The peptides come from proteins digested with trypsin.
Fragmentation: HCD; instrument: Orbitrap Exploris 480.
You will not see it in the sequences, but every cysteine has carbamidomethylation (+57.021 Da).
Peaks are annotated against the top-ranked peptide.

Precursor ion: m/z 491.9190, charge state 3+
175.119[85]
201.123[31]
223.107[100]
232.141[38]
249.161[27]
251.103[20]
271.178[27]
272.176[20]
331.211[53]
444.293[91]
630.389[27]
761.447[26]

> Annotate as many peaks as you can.
y1 +R: 175.119
y2 +G: 232.141
y3 +V: 331.211
y4 +I: 444.293
y6 +SV: 630.389
b2 +SY: 251.103
a2: 223.107

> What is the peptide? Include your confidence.
SYLDYAMSVIVGR
Posterior probability: 0.99

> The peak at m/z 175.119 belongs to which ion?
It is y1 at m/z 175.119: the last residue (R), charge 1+.

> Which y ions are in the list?
y1, y2, y3, y4 and y6.

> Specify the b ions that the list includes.
b2.